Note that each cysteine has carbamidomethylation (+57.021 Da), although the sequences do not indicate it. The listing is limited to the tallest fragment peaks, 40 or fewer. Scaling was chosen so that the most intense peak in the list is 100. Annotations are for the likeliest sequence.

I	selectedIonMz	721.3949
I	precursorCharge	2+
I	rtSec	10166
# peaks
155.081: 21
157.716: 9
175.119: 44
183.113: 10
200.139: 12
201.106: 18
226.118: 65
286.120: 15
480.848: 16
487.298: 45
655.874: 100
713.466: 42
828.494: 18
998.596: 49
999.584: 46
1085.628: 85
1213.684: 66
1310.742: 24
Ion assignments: 175.119 = y1; 487.298 = y4; 713.466 = y6; 828.494 = y7; 998.596 = y9; 1085.628 = y10; 1213.684 = y12; 1310.742 = y13; 655.874 = y13^2+; 286.120 = b3; 201.106 = a2; 155.081 = internal PG; 226.118 = internal PGA
Matches:
* MPGASGLDLLAQIR - 99%
Theoretical neutral mass: 1440.7759 Da | Cleavages seen: 9 of 13 | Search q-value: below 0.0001 | From protein: DNA-binding transcriptional regulator NtrC (ntrC, Q9HU59) | Protein positions: 58-71 | Protein's organism: Pseudomonas aeruginosa | Measured neutral mass: 1440.775 Da

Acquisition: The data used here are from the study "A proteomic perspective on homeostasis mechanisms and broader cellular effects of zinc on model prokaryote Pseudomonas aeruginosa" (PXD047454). organism=Pseudomonas aeruginosa PAO1. Conditions of this sample: material: cells; medium: M9 minimal medium; time: 16 h (mid-log phase). The peptides come from proteins digested with trypsin. Data were collected on Q Exactive.